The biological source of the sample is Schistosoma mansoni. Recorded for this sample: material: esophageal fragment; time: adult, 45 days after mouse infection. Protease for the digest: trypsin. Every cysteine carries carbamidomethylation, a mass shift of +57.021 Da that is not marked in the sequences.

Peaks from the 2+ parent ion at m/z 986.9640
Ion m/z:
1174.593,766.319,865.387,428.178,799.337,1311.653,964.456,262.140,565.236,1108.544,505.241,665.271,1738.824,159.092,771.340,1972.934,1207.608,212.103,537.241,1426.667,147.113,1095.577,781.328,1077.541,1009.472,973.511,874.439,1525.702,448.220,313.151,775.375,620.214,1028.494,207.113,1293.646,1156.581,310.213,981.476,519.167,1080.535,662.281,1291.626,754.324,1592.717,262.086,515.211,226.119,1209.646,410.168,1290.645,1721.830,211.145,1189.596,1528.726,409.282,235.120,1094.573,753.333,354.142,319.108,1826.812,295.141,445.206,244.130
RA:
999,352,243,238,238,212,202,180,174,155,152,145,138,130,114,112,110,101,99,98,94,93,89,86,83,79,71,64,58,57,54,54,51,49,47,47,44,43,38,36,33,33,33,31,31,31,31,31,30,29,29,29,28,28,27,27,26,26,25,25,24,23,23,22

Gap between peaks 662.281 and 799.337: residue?
gap=137.056; residue=histidine (H); residue mass=137.059

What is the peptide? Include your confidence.
FSPNTDHPIVVTCGWDK
Confidence in the match: 99%

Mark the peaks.
mz,ion
147.11,y1
262.14,y2
448.22,y3
505.24,y4
665.27,y5
766.32,y6
865.39,y7
964.46,y8
1077.54,y9
1174.59,y10
1311.65,y11
1426.67,y12
1738.82,y15
662.28,b6
799.34,b7
1009.47,b9
1108.54,b10
1207.61,b11
1525.70,b14
1826.81,b16
244.13,y2-H2O
1156.58,y10-H2O
1293.65,y11-H2O
781.33,b7-H2O
1189.60,b11-H2O
1290.65,b12-H2O
1291.63,b12-NH3
207.11,a2
771.34,a7
981.48,a9
1972.93,parent
211.15,internal-PI
212.10,internal-PN
235.12,internal-HP
262.09,internal-TC
295.14,internal-PNT-H2O
310.21,internal-PIV
313.15,internal-PNT
319.11,internal-TCG
354.14,internal-TDH
409.28,internal-PIVV
428.18,internal-PNTD
519.17,internal-CGWD
565.24,internal-PNTDH
159.09,Imm-W

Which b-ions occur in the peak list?
b6, b7, b9, b10, b11, b14 and b16.